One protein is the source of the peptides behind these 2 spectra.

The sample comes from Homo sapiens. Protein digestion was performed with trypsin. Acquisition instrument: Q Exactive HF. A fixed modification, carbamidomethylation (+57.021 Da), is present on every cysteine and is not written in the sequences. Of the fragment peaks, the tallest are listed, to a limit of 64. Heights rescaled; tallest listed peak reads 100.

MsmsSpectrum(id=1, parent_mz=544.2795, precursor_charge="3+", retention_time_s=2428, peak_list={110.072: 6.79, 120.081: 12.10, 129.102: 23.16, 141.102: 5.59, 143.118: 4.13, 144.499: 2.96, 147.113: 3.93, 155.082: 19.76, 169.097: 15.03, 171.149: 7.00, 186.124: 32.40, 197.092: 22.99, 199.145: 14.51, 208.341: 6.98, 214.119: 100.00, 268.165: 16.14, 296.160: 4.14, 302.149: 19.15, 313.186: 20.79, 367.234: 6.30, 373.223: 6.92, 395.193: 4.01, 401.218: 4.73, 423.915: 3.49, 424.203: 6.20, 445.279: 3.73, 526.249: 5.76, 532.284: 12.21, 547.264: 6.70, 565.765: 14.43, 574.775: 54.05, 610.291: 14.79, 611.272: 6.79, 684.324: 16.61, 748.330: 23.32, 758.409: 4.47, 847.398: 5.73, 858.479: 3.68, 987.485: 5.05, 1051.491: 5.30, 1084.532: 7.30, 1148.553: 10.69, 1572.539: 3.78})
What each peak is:
* 147.113 = y1
* 395.193 = y3
* 611.272 = y5
* 748.330 = y6
* 847.398 = y7
* 424.203 = y7++
* 1051.491 = y9
* 526.249 = y9++
* 1148.553 = y10
* 574.775 = y10++
* 610.291 = y11++
* 214.119 = b2
* 313.186 = b3
* 129.102 = y1-H2O
* 987.485 = y9-CH4SO
* 565.765 = y10-H2O++
* 197.092 = b2-NH3
* 296.160 = b3-NH3
* 186.124 = a2
* 141.102 = internal AP-CO
* 155.082 = internal PG
* 169.097 = internal AP
* 171.149 = internal VV-CO
* 199.145 = internal VV
* 268.165 = internal VAP
* 302.149 = internal PGF
* 367.234 = internal VVAP
* 401.218 = internal PGFV
* 110.072 = Imm-H
* 120.081 = Imm-F
Assignment: VNVVAPGFVHTDM(ox)TK
Reliability: 0.99
Other candidates: n/a

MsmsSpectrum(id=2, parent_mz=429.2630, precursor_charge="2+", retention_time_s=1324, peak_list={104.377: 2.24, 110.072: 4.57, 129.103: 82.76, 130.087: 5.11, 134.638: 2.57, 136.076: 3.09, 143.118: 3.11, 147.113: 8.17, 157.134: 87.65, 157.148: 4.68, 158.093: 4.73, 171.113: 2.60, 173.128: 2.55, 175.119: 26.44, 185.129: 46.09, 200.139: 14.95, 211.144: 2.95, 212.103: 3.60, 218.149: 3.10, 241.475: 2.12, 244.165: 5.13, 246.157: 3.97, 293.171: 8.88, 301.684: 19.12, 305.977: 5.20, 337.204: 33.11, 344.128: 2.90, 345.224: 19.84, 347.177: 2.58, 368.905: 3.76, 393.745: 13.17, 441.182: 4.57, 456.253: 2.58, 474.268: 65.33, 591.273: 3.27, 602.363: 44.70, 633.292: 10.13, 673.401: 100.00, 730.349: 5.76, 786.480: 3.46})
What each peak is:
* 175.119 = y1
* 246.157 = y2
* 345.224 = y3
* 474.268 = y4
* 602.363 = y5
* 301.684 = y5++
* 673.401 = y6
* 337.204 = y6++
* 786.480 = y7
* 393.745 = y7++
* 185.129 = b2
* 158.093 = y1-NH3
* 456.253 = y4-H2O
* 293.171 = y5-NH3++
* 157.134 = a2
* 143.118 = internal VA-CO
* 171.113 = internal VA
* 200.139 = internal AK
Assignment: ALAKEVAR
Reliability: 0.99
Other candidates: n/a

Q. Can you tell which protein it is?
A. 3-oxoacyl-[acyl-carrier-protein] reductase (CBR4, Q8N4T8).

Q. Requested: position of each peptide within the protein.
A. ALAKEVAR (161-168), VNVVAPGFVHTDMTK (173-187).

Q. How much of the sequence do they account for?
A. Sequence coverage: 23/237 residues, 10%.